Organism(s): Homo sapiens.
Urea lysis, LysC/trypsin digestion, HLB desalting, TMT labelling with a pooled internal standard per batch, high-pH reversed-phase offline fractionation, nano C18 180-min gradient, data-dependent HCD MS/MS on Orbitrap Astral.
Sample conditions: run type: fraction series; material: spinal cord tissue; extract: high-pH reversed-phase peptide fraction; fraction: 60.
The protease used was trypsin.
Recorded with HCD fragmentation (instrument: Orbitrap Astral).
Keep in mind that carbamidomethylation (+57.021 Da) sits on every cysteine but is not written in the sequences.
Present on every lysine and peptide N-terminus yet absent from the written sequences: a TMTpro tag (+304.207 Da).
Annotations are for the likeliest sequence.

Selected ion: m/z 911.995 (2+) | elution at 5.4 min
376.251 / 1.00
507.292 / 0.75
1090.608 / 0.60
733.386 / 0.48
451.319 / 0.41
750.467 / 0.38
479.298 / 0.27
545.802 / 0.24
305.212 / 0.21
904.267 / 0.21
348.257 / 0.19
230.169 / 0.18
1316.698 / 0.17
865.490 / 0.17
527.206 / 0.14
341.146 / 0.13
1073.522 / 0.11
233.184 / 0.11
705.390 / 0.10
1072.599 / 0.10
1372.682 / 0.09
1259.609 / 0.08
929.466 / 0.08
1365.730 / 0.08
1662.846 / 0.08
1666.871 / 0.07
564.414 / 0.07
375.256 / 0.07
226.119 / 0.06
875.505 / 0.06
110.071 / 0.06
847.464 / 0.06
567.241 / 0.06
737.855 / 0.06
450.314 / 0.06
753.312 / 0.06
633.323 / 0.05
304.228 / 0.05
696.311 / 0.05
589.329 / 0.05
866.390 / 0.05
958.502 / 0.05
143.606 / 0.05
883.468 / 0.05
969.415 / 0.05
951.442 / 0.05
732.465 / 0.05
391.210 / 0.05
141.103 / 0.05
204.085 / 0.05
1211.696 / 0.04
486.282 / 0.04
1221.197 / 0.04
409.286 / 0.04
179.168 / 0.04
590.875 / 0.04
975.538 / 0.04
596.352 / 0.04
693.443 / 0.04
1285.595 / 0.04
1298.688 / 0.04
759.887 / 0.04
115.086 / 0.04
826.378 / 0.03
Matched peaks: 376.251: b1, 507.292: b2, 1090.608: y7, 733.386: b4, 451.319: y1, 750.467: y4, 479.298: a2, 545.802: y7^2+, 305.212: intact tag, 348.257: a1, 1316.698: y9, 865.490: y5, 527.206: internal PQDGE, 341.146: internal PQD, 1073.522: b7, 705.390: a4, 1072.599: y7-H2O, 1372.682: b10, 1259.609: b9, 564.414: y2, 226.119: internal PQ, 567.241: internal PEPQD, 958.502: b6, 732.465: y4-H2O, 975.538: y6-H2O, 693.443: y3, 1298.688: y9-H2O
Peptide call: AMPEPQDGELK [almost certain, 99%]
Modified residues: only the fixed ones; Elemental formula: C67[13C]14H133N15[15N]4O25S; Order not fixed by the main ion series: P3-E4, P5-Q6